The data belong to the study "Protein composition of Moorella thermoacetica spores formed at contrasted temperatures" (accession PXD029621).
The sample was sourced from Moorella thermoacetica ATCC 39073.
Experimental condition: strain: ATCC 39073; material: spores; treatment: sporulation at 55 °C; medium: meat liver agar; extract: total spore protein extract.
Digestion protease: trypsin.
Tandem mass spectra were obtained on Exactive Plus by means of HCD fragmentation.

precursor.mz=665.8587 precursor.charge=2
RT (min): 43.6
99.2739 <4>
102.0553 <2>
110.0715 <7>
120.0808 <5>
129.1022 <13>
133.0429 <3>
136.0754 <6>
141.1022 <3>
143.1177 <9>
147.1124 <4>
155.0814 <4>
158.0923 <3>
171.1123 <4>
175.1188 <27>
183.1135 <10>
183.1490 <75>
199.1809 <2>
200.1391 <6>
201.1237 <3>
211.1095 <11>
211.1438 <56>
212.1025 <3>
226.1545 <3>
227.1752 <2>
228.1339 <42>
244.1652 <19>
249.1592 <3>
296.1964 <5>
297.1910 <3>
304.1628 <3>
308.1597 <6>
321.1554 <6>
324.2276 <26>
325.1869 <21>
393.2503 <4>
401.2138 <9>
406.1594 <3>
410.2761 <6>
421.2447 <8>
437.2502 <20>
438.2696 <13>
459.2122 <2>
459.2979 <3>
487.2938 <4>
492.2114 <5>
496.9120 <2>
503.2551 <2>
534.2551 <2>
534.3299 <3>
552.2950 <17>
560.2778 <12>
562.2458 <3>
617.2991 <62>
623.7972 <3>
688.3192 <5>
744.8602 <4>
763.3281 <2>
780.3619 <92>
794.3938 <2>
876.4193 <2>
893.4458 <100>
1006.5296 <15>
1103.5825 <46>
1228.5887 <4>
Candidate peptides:
* INPILYGGAQER [0.99]
Modifications: none | Mass error: -0.9 ppm | Explained intensity: 79% | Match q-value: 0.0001 | Residues whose order the peaks leave open: I1-N2, A9-Q10
Fragment matches: 102.0553 = Imm-E | 136.0754 = Imm-Y | 158.0923 = y1-NH3 | 175.1188 = y1 | 183.1490 = internal-PI-CO | 199.1809 = internal-IL-CO | 200.1391 = a2 | 211.1095 = b2-NH3 | 211.1438 = internal-PI | 212.1025 = internal-NP | 227.1752 = internal-IL | 228.1339 = b2 | 297.1910 = a3 | 304.1628 = y2 | 308.1597 = b3-NH3 | 324.2276 = internal-PIL | 325.1869 = b3 | 410.2761 = a4 | 421.2447 = b4-NH3 | 438.2696 = b4 | 487.2938 = internal-PILY | 503.2551 = y4 | 534.3299 = b5-NH3 | 552.2950 = y10^2+ | 560.2778 = y5 | 617.2991 = y6 | 763.3281 = y7-NH3 | 780.3619 = y7 | 876.4193 = y8-NH3 | 893.4458 = y8 | 1006.5296 = y9 | 1103.5825 = y10